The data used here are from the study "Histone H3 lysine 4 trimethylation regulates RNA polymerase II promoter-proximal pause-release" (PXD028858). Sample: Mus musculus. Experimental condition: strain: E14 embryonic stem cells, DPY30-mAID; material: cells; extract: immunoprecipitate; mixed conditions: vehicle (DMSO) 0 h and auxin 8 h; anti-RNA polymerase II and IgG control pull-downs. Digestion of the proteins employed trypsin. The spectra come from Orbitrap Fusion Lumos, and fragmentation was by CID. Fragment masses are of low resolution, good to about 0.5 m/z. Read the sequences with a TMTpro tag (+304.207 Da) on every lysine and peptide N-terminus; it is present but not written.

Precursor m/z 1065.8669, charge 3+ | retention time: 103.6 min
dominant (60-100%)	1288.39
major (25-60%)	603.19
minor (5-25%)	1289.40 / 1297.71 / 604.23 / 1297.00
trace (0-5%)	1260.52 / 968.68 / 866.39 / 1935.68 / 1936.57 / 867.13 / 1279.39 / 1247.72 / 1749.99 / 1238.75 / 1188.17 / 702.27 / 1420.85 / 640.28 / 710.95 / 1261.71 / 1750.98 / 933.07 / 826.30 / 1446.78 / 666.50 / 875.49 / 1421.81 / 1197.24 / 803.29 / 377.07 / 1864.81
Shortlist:
#1 VFIEETGNLIETVDAPDSSATVPESDR (90%)
PTMs: only the fixed ones; Formula: C131[13C]7H220N32[15N]2O52; Calculated mass: 3194.5791 Da; Precursor mass error: -0.1 ppm; Backbone bonds with an ion: 5 of 26; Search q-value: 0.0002; Source protein: RNA polymerase II-associated protein 3 (Rpap3, Q9D706); Protein positions: 436-462; Taxon: Mus musculus; Neutral mass: 3194.579 Da
Annotation: 603.19: y5, 604.23: y5 13C, 702.27: y6, 803.29: y7, 866.39: b13-H2O++, 968.68: b15++, 1188.17: b20-H2O++, 1238.75: b21-H2O++, 1247.72: b21++, 1260.52: y12, 1261.71: y12 13C, 1288.39: b22-H2O++, 1297.00: b22++, 1749.99: b13, 1750.98: b13 13C